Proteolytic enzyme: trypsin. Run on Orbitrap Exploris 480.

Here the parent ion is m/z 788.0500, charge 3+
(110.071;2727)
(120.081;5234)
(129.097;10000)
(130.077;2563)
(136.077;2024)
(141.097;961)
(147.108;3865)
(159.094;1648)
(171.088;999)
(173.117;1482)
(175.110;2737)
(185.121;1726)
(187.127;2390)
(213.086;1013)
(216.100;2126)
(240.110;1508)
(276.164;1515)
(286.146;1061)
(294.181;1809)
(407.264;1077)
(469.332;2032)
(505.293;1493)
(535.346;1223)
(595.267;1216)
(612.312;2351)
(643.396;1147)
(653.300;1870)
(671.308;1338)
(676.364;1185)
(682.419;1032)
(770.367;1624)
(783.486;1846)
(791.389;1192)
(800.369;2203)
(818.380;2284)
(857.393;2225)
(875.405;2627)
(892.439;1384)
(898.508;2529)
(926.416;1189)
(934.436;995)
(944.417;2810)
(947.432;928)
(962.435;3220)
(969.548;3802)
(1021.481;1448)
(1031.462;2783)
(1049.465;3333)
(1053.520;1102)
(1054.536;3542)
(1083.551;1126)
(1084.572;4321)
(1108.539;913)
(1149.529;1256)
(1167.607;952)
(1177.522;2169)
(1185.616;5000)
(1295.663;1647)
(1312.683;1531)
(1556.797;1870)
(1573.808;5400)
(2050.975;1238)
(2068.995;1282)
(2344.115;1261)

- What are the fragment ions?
  y2 = 294.181; y3 = 407.264; y5 = 682.419; y6 = 783.486; y7 = 898.508; y8 = 969.548; y9 = 1084.572; y10 = 1185.616; b5 = 671.308; b6 = 818.380; b7 = 875.405; b8 = 962.435; b9 = 1049.465; b10 = 1177.522; b18 = 2068.995; y10-18 = 1167.607; y11-18 = 1295.663; y19-17^2 = 1108.539; b5-18 = 653.300; b6-18 = 800.369; b7-18 = 857.393; b8-18 = 944.417; b9-18 = 1031.462; b18-18 = 2050.975; a8 = 934.436; a10 = 1149.529; internal SQ = 216.100; imm. F = 120.081

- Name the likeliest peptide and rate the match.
  EQQREFGSSQTDADTFKLFK, high, 99%

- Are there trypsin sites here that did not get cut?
  The number of missed sites is 2: after R4 and K17.